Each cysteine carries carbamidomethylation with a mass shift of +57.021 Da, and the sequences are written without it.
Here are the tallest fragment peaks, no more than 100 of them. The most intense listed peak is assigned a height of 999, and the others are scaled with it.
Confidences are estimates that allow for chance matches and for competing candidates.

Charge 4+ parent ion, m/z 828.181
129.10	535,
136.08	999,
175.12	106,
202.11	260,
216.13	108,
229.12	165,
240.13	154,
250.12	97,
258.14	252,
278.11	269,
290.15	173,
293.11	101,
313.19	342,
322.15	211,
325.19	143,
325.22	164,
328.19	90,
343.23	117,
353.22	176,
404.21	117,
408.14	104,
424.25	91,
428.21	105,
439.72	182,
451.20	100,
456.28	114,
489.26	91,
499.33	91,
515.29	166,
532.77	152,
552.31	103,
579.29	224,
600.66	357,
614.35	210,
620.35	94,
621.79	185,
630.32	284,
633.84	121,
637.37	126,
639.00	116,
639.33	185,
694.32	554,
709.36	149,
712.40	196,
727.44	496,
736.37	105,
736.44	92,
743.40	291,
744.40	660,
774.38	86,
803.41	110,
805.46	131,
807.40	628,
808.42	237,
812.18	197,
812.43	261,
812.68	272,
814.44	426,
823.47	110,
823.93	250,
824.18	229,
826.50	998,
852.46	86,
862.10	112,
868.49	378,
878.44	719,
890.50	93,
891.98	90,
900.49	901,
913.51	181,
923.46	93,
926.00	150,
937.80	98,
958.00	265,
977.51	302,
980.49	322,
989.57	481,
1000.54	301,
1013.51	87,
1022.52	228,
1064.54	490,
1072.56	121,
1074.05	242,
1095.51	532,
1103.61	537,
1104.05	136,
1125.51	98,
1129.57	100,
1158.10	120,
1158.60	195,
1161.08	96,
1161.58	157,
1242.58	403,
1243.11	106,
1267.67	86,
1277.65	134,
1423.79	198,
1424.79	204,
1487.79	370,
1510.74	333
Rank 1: VGTIKDIVYNYEDPSKPINVSVAIDKEM[+15.9949]R - firm
Monoisotopic mass: 3308.6962 Da
Bond coverage: 23 of 28
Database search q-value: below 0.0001
Precursor neutral mass: 3308.695 Da
Order not fixed by the main ion series: G2-T3, I4-K5, P14-K16, P17-I18
Fragment ions: [(129.10, "a2"), (136.08, "imm. Y"), (175.12, "y1"), (216.13, "internal SK"), (229.12, "internal DI"), (240.13, "b3-H2O"), (250.12, "internal YN-CO"), (258.14, "b3"), (278.11, "internal YN"), (290.15, "y4++"), (293.11, "internal YE"), (313.19, "internal PSK"), (322.15, "y2"), (325.19, "internal PIN"), (325.22, "internal TIK-H2O"), (328.19, "internal DIV"), (343.23, "internal TIK"), (353.22, "b4-H2O"), (404.21, "y6++"), (408.14, "internal YED"), (424.25, "internal PINV"), (428.21, "internal DPSK"), (439.72, "y7++"), (451.20, "y3"), (456.28, "internal KDIV"), (489.26, "y8++"), (499.33, "b5"), (515.29, "y4-CH4SO"), (532.77, "y9++"), (552.31, "b10++"), (579.29, "y4"), (600.66, "y16+++"), (614.35, "b6"), (630.32, "y11-H2O++"), (633.84, "b11++"), (637.37, "internal PSKPIN"), (639.00, "y17+++"), (639.33, "y11++"), (694.32, "y5"), (712.40, "y13-CH4SO++"), (727.44, "b7"), (736.37, "y19+++"), (743.40, "y6-CH4SO"), (744.40, "y13++"), (774.38, "y20+++"), (803.41, "y28++++"), (807.40, "y6"), (812.18, "p-CH4SO++++"), (812.43, "p-CH4SO++++ isotope"), (812.68, "p-CH4SO++++ 2nd isotope"), (814.44, "y7-CH4SO"), (823.93, "p-NH3++++"), (824.18, "p-NH3++++ isotope"), (826.50, "b8"), (868.49, "y16-CH4SO++"), (878.44, "y7"), (891.98, "y16-NH3++"), (900.49, "y16++"), (913.51, "y8-CH4SO"), (926.00, "y17-CH4SO++"), (937.80, "y24+++"), (958.00, "y17++"), (977.51, "y8"), (989.57, "b9"), (1000.54, "y9-CH4SO"), (1013.51, "y18-H2O++"), (1022.52, "y18++"), (1064.54, "y9"), (1074.05, "b19++"), (1103.61, "b10"), (1104.05, "y19++"), (1158.10, "b21-H2O++"), (1158.60, "b21-NH3++"), (1161.08, "y20++"), (1161.58, "y20++ isotope"), (1277.65, "y11"), (1423.79, "y13-CH4SO"), (1424.79, "y13-CH4SO isotope"), (1487.79, "y13"), (1510.74, "b13")]

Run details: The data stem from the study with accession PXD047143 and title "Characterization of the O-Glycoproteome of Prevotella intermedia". The sample analysed here came from Prevotella intermedia ATCC 25611 = DSM 20706. Recorded for this sample: strain: ATCC 25611. Proteins were cut into peptides with trypsin. MS instrument: Orbitrap Fusion Lumos.